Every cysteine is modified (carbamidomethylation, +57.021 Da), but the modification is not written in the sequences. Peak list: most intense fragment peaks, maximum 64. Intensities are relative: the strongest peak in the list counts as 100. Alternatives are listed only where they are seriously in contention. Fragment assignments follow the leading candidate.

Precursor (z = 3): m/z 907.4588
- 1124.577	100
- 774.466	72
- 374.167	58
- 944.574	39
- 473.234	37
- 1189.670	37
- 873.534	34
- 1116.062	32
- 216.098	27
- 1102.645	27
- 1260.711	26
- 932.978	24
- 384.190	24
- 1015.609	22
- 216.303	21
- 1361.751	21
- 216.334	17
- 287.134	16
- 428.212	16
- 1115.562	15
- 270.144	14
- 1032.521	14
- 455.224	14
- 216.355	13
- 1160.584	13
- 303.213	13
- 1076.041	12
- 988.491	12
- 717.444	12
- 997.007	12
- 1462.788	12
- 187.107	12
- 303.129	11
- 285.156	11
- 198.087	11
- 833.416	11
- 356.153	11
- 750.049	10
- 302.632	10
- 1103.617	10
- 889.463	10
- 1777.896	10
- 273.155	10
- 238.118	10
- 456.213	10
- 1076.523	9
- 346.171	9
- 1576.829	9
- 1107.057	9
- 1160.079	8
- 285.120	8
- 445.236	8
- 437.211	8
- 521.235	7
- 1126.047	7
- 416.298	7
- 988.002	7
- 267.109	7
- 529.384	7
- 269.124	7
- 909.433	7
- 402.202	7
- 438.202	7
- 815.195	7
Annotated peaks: 303.213 y2; 416.298 y3; 529.384 y4; 717.444 y6; 774.466 y7; 873.534 y8; 944.574 y9; 1015.609 y10; 1102.645 y11; 1189.670 y12; 1260.711 y13; 1361.751 y14; 1462.788 y15; 1576.829 y16; 1777.896 y18; 889.463 y18^2+; 932.978 y19^2+; 997.007 y20^2+; 1032.521 y21^2+; 1076.041 y22^2+; 1124.577 y23^2+; 1160.079 y24^2+; 187.107 b2; 402.202 b4; 473.234 b5; 988.002 y20-H2O^2+; 988.491 y20-NH3^2+; 1115.562 y23-H2O^2+; 1116.062 y23-NH3^2+; 270.144 b3-H2O; 384.190 b4-H2O; 455.224 b5-H2O; 456.213 b5-NH3; 445.236 a5; 198.087 int(TN-H2O); 216.098 int(TN); 269.124 int(TNA-H2O); 285.120 int(STN-H2O); 285.156 int(AVGG); 287.134 int(TNA); 303.129 int(STN); 374.167 int(STNA); 1160.584 y24^2+ iso1
Plausible peptides:
  VSTNAPSAQSSNNTTASSAAVGGMLLKR (prob. 99%)
Modifications: none
Chemical formula: C110H190N36O42S
Calculated mass: 2719.3559 Da
Precursor error: -0.5 ppm
Explained intensity: 80%
Taxon: Echinococcus multilocularis
Measured neutral mass: 2719.355 Da
Order not shown by the fragments: V1-S2, T3-N4, S11-N12, G23-M24, K27-R28

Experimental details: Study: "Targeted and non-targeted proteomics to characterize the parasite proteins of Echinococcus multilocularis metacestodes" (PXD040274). The biological material was derived from Echinococcus multilocularis. The sample was digested using trypsin. For these spectra the fragmentation method was HCD.